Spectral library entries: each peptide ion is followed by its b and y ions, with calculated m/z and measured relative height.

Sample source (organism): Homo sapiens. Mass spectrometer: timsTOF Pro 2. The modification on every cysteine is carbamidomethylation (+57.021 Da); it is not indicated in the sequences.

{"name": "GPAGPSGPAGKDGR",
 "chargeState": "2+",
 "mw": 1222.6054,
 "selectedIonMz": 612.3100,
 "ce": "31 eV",
 "productMz": [1069.54, 998.50, 992.48, 941.48, 877.45, 844.43, 757.40, 700.37, 692.34, 603.32, 532.28, 347.17],
 "i": [637, 275, 500, 787, 849, 137, 262, 662, 412, 999, 849, 687],
 "ann": ["y(12)", "y(11)", "b(12)", "y(10)", "b(11)", "y(9)", "y(8)", "y(7)", "b(9)", "y(6)", "y(5)", "y(3)"]}

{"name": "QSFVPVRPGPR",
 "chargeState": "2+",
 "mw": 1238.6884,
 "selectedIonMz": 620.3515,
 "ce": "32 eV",
 "productMz": [1065.58, 1024.61, 877.54, 814.46, 778.47, 681.42, 462.23, 426.25, 216.10],
 "i": [173, 679, 639, 639, 999, 733, 746, 786, 533],
 "ann": ["b(10)", "y(9)", "y(8)", "b(7)", "y(7)", "y(6)", "b(4)", "y(4)", "b(2)"]}

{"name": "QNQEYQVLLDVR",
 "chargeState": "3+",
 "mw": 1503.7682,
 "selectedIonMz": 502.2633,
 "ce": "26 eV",
 "productMz": [890.40, 842.51, 791.33, 714.45, 663.27, 615.38, 503.29, 502.30, 500.21, 389.21, 371.17, 308.19, 274.19],
 "i": [227, 525, 428, 999, 532, 623, 279, 649, 337, 370, 519, 545, 500],
 "ann": ["b(7)", "y(7)", "b(6)", "y(6)", "b(5)", "y(5)", "y(8)^2+", "y(4)", "b(4)", "y(3)", "b(3)", "y(5)^2+", "y(2)"]}

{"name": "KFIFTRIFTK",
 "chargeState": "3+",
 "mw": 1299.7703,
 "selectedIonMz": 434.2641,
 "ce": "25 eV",
 "productMz": [1025.61, 912.53, 906.56, 765.46, 664.41, 586.84, 577.84, 513.31, 508.31, 456.77, 453.78, 389.25, 383.23, 319.19, 248.16],
 "i": [437, 999, 378, 579, 84, 806, 663, 512, 495, 453, 588, 319, 772, 520, 319],
 "ann": ["y(8)", "y(7)", "b(7)", "y(6)", "y(5)", "y(9)^2+", "b(9)^2+", "y(8)^2+", "y(4)", "y(7)^2+", "b(7)^2+", "b(3)", "y(6)^2+", "b(5)^2+", "y(2)"]}

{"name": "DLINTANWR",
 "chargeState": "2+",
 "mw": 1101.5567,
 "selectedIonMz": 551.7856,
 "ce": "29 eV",
 "productMz": [874.45, 761.37, 742.37, 647.33, 546.28, 475.24, 456.25, 361.20, 342.20],
 "i": [274, 999, 98, 400, 188, 188, 57, 119, 203],
 "ann": ["y(7)", "y(6)", "b(7)", "y(5)", "y(4)", "y(3)", "b(4)", "y(2)", "b(3)"]}

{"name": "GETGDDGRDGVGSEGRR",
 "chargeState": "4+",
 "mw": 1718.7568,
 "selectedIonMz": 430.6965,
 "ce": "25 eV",
 "productMz": [1088.56, 1059.43, 932.45, 817.43, 716.83, 661.34, 630.81, 466.73, 409.22, 388.24, 380.71, 259.15],
 "i": [176, 317, 324, 520, 295, 380, 162, 999, 774, 492, 605, 689],
 "ann": ["y(10)", "b(11)", "y(9)", "y(8)", "y(14)^2+", "y(6)", "y(12)^2+", "y(9)^2+", "y(8)^2+", "y(3)", "y(7)^2+", "y(4)^2+"]}

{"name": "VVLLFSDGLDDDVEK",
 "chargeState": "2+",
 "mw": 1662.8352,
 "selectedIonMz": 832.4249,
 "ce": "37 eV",
 "productMz": [1465.71, 1352.62, 1239.54, 1092.47, 1005.44, 944.55, 833.39, 831.46, 720.30, 659.41, 605.28, 572.38, 425.31],
 "i": [147, 543, 382, 661, 764, 455, 500, 646, 323, 999, 808, 455, 852],
 "ann": ["y(13)", "y(12)", "y(11)", "y(10)", "y(9)", "b(9)", "y(7)", "b(8)", "y(6)", "b(6)", "y(5)", "b(5)", "b(4)"]}

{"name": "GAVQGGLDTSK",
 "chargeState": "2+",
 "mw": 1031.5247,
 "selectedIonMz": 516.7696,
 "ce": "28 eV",
 "productMz": [904.47, 886.43, 805.41, 677.35, 620.33, 450.22, 356.19, 335.19],
 "i": [487, 276, 471, 999, 569, 179, 536, 406],
 "ann": ["y(9)", "b(10)", "y(8)", "y(7)", "y(6)", "y(4)", "b(4)", "y(3)"]}